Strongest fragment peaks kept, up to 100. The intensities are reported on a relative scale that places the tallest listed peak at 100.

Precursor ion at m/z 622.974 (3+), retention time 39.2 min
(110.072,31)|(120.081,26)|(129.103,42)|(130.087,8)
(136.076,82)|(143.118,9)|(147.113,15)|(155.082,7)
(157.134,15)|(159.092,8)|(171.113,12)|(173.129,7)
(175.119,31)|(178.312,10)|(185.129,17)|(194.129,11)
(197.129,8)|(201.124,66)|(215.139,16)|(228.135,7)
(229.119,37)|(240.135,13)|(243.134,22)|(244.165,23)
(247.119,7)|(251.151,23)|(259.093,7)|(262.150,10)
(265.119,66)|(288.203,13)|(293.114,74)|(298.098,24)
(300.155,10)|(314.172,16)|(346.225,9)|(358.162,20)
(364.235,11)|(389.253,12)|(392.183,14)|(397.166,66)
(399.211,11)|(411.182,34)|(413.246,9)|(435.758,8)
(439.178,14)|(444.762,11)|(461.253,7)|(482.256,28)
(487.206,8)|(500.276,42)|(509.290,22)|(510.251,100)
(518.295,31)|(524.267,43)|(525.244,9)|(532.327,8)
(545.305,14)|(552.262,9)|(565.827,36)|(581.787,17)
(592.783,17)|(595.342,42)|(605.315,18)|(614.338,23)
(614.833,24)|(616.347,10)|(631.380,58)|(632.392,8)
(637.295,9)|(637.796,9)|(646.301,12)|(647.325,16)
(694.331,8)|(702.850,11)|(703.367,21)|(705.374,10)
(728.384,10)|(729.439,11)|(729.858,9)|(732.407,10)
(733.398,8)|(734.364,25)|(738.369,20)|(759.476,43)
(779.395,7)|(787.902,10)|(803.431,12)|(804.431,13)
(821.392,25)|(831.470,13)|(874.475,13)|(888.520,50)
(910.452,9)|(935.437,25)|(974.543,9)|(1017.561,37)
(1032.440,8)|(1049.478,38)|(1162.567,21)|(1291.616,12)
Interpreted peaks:
175.119 → y1
262.150 → y2
399.211 → y3
647.325 → y5
734.364 → y6
821.392 → y7
935.437 → y8
1049.478 → y9
525.244 → y9^2
1162.567 → y10
581.787 → y10^2
1291.616 → y11
646.301 → y11^2
702.850 → y12^2
738.369 → y13^2
787.902 → y14^2
293.114 → b2
392.183 → b3
637.295 → y11-H2O^2
637.796 → y11-NH3^2
694.331 → y12-NH3^2
729.858 → y13-NH3^2
779.395 → y14-NH3^2
265.119 → a2
300.155 → int(EVA)
314.172 → int(ALE)
110.072 → immonium H
120.081 → immonium F
136.076 → immonium Y
Rank 1: YEVALELNNSSFTHSR (0.99)
Modified residues: none | Theoretical neutral mass: 1865.8908 Da | Stretches of unproven order: Y1-E2, F12-T13
Apparently also in the isolation window: DLEEKLETLR/2 at m/z 623.34, with b2 229.119, y2 288.203, b3 358.162, y3 389.253, b4 487.206, y4 518.295, y5 631.380, b6 728.384, y6 759.476, y7 888.520, y8 1017.561

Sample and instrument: Proteins were proteolysed with trypsin. How were the spectra acquired? On Orbitrap Fusion Lumos, using HCD.